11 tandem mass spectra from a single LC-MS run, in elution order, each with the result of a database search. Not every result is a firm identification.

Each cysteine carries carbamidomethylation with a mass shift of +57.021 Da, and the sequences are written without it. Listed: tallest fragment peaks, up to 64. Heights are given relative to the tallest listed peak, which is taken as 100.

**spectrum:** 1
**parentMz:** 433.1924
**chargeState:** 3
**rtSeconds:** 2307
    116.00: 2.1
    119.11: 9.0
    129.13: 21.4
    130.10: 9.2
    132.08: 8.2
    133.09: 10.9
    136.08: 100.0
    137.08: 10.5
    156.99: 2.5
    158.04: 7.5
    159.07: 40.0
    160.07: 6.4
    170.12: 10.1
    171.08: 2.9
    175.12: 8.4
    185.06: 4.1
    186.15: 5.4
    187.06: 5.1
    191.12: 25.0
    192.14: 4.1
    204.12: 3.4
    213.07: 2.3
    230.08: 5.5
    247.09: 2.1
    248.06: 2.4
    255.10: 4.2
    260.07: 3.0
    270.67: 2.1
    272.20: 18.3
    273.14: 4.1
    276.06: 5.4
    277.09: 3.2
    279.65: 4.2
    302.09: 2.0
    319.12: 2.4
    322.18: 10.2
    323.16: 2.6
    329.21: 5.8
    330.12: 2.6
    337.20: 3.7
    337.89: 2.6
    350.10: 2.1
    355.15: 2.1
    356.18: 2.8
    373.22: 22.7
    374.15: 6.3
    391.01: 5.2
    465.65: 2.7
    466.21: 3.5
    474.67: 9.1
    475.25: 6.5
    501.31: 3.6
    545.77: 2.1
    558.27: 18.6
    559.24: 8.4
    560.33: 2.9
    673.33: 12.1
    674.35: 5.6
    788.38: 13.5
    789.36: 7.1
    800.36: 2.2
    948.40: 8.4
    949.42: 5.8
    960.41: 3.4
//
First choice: YWCN[Deamidated]DGKTPR, 0.90
Annotated peaks:
* 136.08 = imm Y
* 158.04 = y1-NH3
* 159.07 = imm W
* 175.12 = y1
* 255.10 = y2-NH3
* 272.20 = y2
* 279.65 = y5++
* 322.18 = a2
* 337.20 = y6++
* 350.10 = b2
* 355.15 = y3-H2O
* 356.18 = y3-NH3
* 373.22 = y3
* 374.15 = y3 iso1
* 474.67 = y8++
* 501.31 = y4
* 558.27 = y5
* 559.24 = y5 iso1
* 673.33 = y6
* 674.35 = y6 iso1
* 788.38 = y7
* 789.36 = y7 iso1
* 948.40 = y8
* 949.42 = y8 iso1

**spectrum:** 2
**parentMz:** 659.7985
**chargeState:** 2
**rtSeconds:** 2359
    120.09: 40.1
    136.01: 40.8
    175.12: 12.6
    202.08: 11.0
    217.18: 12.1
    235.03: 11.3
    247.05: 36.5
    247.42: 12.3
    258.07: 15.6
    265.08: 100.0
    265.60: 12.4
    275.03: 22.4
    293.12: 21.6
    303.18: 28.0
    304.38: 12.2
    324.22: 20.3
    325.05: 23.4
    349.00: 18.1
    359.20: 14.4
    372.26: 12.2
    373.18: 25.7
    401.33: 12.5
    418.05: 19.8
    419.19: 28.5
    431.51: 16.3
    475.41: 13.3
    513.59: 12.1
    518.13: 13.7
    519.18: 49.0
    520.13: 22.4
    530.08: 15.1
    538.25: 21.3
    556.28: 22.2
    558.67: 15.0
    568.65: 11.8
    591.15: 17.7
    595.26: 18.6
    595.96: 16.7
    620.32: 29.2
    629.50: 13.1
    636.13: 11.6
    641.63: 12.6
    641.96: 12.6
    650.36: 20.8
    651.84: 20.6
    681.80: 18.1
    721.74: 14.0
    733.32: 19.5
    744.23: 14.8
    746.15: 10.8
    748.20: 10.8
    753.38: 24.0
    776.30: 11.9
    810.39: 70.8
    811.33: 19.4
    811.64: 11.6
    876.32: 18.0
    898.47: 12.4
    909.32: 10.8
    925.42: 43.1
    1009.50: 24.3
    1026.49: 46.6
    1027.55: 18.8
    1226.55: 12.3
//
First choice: EYTDGSFTN[Deamidated]RK, 0.50; alternatively EYTDGSFTNR[Deamidated]K, 0.05
Annotated peaks (best match):
* 120.09 = imm F
* 136.01 = imm Y
* 265.08 = a2
* 275.03 = b2-H2O
* 293.12 = b2
* 303.18 = y2
* 519.18 = y4
* 520.13 = y4 iso1
* 595.26 = y10++
* 753.38 = y6
* 810.39 = y7
* 811.33 = y7 iso1
* 925.42 = y8
* 1026.49 = y9
* 1027.55 = y9 iso1

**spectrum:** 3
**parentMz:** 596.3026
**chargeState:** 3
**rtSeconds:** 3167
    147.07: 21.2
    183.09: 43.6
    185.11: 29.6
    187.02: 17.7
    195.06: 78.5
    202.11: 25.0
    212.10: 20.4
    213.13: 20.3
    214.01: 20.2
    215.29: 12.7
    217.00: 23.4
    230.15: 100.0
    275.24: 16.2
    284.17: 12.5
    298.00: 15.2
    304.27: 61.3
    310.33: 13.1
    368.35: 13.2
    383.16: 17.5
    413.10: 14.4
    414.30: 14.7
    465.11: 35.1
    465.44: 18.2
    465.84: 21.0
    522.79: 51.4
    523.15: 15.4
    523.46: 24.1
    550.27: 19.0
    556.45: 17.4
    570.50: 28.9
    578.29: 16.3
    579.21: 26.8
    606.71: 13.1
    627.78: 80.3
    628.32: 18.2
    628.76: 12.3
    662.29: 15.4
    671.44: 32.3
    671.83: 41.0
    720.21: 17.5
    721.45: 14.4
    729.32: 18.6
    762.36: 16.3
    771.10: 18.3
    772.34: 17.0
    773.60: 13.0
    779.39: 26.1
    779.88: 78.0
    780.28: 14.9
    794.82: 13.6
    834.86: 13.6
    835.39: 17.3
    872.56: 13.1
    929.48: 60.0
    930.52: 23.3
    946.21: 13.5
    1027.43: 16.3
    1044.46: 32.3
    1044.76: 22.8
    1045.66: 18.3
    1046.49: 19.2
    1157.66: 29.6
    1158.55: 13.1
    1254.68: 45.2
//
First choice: TQTDSPLN[Deamidated]GVVRNEGAK, 0.98
Annotated peaks:
* 147.07 = y1
* 202.11 = a2
* 212.10 = b2-H2O
* 230.15 = b2
* 275.24 = y3
* 465.11 = y9++
* 522.79 = y10++
* 570.50 = y11-H2O++
* 579.21 = y11++
* 627.78 = y12++
* 671.83 = y13++
* 729.32 = y14++
* 779.88 = y15++
* 872.56 = y8
* 929.48 = y9
* 930.52 = y9 iso1
* 1044.46 = y10
* 1157.66 = y11
* 1158.55 = y11 iso1
* 1254.68 = y12

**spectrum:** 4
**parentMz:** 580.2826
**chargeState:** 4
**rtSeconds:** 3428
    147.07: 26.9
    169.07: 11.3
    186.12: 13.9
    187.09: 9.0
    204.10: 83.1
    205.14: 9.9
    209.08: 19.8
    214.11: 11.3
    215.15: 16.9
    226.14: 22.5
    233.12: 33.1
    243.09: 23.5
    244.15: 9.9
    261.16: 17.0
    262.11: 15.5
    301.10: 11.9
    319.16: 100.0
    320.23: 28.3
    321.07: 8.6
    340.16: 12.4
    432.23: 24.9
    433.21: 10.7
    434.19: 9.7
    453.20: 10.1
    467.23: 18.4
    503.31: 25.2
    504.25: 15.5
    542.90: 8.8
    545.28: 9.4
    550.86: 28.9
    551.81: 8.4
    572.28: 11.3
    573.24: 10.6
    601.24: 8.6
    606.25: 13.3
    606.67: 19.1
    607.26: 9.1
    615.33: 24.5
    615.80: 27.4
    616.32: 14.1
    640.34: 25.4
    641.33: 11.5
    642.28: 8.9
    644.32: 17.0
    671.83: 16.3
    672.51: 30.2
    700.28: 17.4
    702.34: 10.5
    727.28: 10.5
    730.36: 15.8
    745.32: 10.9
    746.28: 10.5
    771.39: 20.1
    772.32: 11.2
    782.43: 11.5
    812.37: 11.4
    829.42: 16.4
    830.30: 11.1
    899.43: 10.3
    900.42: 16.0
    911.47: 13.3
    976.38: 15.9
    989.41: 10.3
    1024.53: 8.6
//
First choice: VNKDNEEFLESNKMHAIN[Deamidated]GK, 0.99
Annotated peaks:
* 147.07 = y1
* 186.12 = a2 or y2-H2O
* 204.10 = y2
* 214.11 = b2
* 319.16 = y3
* 432.23 = y4
* 503.31 = y5
* 545.28 = b9++
* 550.86 = y10++
* 615.33 = y11++
* 640.34 = y6
* 641.33 = y6 iso1
* 671.83 = y12++
* 700.28 = b6
* 745.32 = y13++
* 771.39 = y7
* 772.32 = y7 iso1
* 812.37 = b7-NH3
* 829.42 = b7
* 830.30 = b7 iso1
* 899.43 = y8
* 976.38 = b8
* 989.41 = y17++

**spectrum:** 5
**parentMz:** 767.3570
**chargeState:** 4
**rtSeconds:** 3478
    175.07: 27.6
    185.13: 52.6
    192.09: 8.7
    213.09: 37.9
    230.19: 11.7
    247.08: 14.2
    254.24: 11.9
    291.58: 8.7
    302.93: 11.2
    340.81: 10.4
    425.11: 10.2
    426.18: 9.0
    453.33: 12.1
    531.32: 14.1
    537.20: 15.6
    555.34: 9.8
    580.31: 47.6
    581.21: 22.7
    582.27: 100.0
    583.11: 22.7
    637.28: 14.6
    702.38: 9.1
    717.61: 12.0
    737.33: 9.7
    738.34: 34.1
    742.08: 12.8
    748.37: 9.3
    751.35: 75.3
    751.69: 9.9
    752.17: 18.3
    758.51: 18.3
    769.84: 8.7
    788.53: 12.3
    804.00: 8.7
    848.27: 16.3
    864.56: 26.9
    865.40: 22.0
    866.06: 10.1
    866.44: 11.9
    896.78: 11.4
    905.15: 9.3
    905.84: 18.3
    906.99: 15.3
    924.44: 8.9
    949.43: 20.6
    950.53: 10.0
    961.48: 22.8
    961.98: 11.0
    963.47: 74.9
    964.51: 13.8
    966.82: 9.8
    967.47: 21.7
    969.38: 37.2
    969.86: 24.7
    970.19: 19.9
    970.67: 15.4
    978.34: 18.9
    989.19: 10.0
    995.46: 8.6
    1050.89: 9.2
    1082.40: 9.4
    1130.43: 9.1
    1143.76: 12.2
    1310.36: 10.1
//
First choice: RPGAAEPSPDGTTGHTYNQYTQR[Deamidated]YNQR, 0.98
Annotated peaks:
* 175.07 = y1
* 254.24 = b2
* 291.58 = b6++
* 453.33 = b5
* 580.31 = y4
* 581.21 = y4 iso1
* 582.27 = b6
* 583.11 = b6 iso1
* 737.33 = y5
* 738.34 = a8
* 748.37 = b8-H2O
* 848.27 = b17++
* 865.40 = y6
* 905.84 = b18++
* 949.43 = y7-NH3
* 950.53 = y7-NH3 iso1
* 969.38 = b19++
* 978.34 = b10
* 1050.89 = b20++

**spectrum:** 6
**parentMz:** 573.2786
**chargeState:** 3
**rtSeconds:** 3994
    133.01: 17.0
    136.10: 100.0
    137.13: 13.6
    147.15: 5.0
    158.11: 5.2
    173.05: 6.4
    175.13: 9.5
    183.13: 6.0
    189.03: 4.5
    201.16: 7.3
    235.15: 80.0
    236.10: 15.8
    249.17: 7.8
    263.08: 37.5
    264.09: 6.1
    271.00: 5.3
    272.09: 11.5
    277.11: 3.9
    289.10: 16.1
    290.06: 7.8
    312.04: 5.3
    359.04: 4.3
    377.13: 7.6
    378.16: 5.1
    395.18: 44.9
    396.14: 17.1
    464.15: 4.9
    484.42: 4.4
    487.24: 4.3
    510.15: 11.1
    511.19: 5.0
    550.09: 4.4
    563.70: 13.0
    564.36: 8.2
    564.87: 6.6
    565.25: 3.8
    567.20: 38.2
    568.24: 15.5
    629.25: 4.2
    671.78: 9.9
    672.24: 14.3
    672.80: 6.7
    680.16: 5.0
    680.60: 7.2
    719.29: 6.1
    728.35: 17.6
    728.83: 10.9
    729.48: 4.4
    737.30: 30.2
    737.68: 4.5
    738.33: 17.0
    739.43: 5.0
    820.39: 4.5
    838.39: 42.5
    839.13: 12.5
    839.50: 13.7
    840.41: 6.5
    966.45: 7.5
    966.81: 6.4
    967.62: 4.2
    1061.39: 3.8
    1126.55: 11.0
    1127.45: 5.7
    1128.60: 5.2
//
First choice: VYLSECKTGIGN[Deamidated]GYR, 0.98
Annotated peaks:
* 136.10 = imm Y
* 158.11 = y1-NH3
* 175.13 = y1
* 235.15 = a2
* 263.08 = b2
* 377.13 = y3-H2O
* 395.18 = y3
* 396.14 = y3 iso1
* 510.15 = y4
* 511.19 = y4 iso1
* 563.70 = y10++
* 567.20 = y5
* 568.24 = y5 iso1
* 672.24 = y12++
* 680.16 = y6
* 728.35 = y13++
* 737.30 = y7
* 820.39 = y8-H2O
* 838.39 = y8
* 966.45 = y9
* 1126.55 = y10
* 1127.45 = y10 iso1

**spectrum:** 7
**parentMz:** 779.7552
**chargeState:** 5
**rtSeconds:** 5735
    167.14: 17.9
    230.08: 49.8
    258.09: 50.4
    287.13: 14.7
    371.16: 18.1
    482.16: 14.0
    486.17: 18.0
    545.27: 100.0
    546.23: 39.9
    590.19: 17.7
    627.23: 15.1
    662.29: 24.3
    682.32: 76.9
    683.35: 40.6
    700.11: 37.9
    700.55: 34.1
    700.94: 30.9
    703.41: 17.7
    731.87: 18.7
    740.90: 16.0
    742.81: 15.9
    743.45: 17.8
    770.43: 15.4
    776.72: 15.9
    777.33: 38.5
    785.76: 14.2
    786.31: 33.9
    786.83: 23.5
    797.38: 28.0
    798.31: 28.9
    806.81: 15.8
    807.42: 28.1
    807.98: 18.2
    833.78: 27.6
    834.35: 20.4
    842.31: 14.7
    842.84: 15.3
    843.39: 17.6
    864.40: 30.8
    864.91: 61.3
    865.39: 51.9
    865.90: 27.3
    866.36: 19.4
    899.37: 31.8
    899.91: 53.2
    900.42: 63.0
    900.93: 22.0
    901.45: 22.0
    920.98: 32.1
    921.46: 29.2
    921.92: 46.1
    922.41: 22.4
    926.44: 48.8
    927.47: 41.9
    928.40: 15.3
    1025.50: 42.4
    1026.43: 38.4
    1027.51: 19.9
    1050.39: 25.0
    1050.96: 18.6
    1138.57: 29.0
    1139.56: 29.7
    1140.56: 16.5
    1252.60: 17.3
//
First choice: GSEAHCKPVASQACSINPCLN[Deamidated]GGSCLLVEDHPLCR, 0.75
Annotated peaks:
* 482.16 = b5
* 545.27 = y4
* 546.23 = y4 iso1
* 682.32 = y5
* 683.35 = y5 iso1
* 700.11 = y18+++
* 770.43 = b7
* 786.31 = b15++
* 797.38 = y6
* 842.31 = b16++
* 864.40 = y15++
* 899.37 = b17++
* 920.98 = y16++
* 926.44 = y7
* 1025.50 = y8
* 1138.57 = y9
* 1252.60 = b12

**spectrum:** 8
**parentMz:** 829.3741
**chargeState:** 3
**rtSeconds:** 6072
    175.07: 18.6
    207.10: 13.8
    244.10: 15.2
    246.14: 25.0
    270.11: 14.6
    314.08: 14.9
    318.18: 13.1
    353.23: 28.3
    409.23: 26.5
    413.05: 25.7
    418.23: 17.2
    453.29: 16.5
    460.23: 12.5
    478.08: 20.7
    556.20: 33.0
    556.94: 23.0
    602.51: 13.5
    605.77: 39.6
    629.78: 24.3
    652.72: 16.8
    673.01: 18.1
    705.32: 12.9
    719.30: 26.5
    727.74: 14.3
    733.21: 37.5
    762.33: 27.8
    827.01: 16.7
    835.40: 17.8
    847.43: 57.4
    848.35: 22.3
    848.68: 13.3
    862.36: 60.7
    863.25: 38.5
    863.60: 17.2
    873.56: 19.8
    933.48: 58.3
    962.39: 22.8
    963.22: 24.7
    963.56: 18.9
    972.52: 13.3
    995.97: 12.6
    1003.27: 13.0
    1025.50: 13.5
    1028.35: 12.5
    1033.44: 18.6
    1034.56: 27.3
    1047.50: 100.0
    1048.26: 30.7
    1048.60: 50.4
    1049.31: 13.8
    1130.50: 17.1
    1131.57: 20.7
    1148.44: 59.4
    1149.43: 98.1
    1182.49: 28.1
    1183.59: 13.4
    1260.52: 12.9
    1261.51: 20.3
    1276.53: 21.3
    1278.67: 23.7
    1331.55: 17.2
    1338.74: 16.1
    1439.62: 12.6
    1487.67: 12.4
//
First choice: AYRDNLEANYQN[Deamidated]ADQYFYAR, 0.75; alternatively AYRDNLEANYQNADQ[Deamidated]YFYAR, 0.15
Annotated peaks (best match):
* 175.07 = y1
* 207.10 = a2
* 246.14 = y2
* 409.23 = y3
* 556.20 = y4
* 605.77 = b10++
* 629.78 = y10-H2O++
* 705.32 = a6
* 719.30 = y5
* 727.74 = b12++
* 733.21 = b6
* 847.43 = y6
* 848.35 = y6 iso1
* 862.36 = b7
* 863.25 = b7 iso1
* 933.48 = b8
* 962.39 = y7
* 1033.44 = y8
* 1047.50 = b9
* 1130.50 = y9-H2O
* 1148.44 = y9
* 1276.53 = y10
* 1439.62 = y11

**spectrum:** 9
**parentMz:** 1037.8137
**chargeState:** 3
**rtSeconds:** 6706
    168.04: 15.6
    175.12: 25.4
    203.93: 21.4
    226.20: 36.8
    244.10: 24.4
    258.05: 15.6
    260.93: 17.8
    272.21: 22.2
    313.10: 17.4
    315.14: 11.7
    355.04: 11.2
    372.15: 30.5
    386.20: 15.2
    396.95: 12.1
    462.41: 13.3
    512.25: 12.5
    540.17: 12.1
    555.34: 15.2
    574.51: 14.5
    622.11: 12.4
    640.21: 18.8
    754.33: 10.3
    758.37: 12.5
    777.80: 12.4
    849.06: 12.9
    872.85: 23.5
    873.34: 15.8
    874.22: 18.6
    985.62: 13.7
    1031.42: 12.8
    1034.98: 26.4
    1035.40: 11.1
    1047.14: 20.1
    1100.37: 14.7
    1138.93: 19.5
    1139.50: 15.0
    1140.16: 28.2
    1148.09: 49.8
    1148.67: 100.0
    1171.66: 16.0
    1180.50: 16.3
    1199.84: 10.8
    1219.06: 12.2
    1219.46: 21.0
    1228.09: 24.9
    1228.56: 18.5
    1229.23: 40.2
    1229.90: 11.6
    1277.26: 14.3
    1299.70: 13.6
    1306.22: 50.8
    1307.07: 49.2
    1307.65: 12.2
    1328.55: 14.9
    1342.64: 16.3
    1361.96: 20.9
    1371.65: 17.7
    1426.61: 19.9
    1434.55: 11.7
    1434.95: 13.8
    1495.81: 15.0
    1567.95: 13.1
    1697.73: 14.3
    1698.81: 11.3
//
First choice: N[Deamidated]QQEGVCPEGSIDNSPVKWCALSHLER, 0.60; alternatively NQ[Deamidated]QEGVCPEGSIDNSPVKWCALSHLER, 0.35; alternatively NQQ[Deamidated]EGVCPEGSIDNSPVKWCALSHLER, 0.05
Annotated peaks (best match):
* 175.12 = y1
* 226.20 = b2-H2O
* 244.10 = b2
* 355.04 = b3-NH3
* 372.15 = b3
* 540.17 = b5-H2O
* 640.21 = b6-NH3
* 754.33 = y6
* 849.06 = y14++
* 985.62 = y8
* 1034.98 = y18++
* 1100.37 = b10
* 1148.09 = y20++
* 1171.66 = y9
* 1228.09 = y21++
* 1299.70 = y10
* 1306.22 = y23++
* 1434.95 = y25++
* 1495.81 = y12

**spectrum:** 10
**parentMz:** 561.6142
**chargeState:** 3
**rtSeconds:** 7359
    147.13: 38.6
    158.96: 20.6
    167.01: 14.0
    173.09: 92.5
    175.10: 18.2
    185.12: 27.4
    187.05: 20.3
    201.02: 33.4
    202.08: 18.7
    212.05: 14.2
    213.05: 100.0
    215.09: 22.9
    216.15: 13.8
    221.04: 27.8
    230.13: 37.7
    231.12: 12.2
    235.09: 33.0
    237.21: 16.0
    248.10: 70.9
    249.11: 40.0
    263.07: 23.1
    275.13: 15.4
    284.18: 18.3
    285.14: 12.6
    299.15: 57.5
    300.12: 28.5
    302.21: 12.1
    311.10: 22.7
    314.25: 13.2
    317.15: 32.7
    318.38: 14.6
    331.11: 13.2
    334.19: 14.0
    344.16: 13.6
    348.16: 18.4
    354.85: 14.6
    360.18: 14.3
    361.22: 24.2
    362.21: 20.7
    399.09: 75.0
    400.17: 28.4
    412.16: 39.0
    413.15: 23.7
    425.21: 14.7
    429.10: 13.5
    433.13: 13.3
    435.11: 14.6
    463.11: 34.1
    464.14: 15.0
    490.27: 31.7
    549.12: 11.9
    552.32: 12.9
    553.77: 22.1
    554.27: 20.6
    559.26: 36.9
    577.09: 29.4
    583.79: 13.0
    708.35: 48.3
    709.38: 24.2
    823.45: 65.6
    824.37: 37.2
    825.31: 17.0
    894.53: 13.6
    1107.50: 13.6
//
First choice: LSQTFPN[Deamidated]ADFAEITK, 0.95
Annotated peaks:
* 147.13 = y1
* 173.09 = a2
* 201.02 = b2
* 230.13 = y2-H2O
* 248.10 = y2
* 311.10 = b3-H2O
* 344.16 = y3-NH3
* 354.85 = y6++
* 361.22 = y3
* 412.16 = y7++
* 490.27 = y4
* 553.77 = y10++
* 559.26 = b5-H2O
* 708.35 = y6
* 709.38 = y6 iso1
* 823.45 = y7
* 824.37 = y7 iso1
* 894.53 = y8

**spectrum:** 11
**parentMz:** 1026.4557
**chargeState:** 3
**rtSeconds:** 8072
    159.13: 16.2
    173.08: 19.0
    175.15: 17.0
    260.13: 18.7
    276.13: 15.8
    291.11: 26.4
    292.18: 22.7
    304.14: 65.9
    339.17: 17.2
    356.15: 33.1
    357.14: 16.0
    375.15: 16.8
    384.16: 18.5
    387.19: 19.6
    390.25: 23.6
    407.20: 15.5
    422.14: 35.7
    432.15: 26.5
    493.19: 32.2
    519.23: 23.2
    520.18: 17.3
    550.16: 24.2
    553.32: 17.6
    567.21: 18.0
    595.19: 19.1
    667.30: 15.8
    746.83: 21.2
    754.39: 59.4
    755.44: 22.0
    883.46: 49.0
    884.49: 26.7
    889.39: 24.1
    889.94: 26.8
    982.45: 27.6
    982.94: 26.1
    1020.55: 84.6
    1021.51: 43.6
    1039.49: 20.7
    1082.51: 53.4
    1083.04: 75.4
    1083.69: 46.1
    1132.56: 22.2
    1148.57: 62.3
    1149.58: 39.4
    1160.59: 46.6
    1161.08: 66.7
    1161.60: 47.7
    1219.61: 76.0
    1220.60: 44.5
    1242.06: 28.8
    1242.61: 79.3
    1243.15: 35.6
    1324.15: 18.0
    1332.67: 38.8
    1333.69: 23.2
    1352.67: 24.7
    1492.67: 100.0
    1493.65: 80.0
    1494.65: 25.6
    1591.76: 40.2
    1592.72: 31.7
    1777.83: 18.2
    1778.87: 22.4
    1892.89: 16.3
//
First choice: N[Deamidated]GMAGYYGVSLADWVCLAQHESNYNTR, 0.98
Annotated peaks:
* 159.13 = imm W
* 173.08 = b2
* 175.15 = y1
* 276.13 = y2 or a3
* 304.14 = b3
* 375.15 = b4
* 390.25 = y3
* 432.15 = b5
* 553.32 = y4
* 567.21 = a6
* 595.19 = b6
* 667.30 = y5
* 746.83 = y12++
* 754.39 = y6
* 755.44 = y6 iso1
* 883.46 = y7
* 884.49 = y7 iso1
* 889.39 = y14++
* 982.45 = y16++
* 1082.51 = y18++
* 1148.57 = y9
* 1149.58 = y9 iso1
* 1160.59 = y20++
* 1219.61 = y10
* 1220.60 = y10 iso1
* 1242.06 = y21++
* 1332.67 = y11
* 1333.69 = y11 iso1
* 1492.67 = y12
* 1493.65 = y12 iso1
* 1591.76 = y13
* 1592.72 = y13 iso1
* 1777.83 = y14
* 1778.87 = y14 iso1
* 1892.89 = y15

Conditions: Derived from Mus musculus. The digesting enzyme was trypsin. MS2 resolution: low (0.5 m/z tolerance).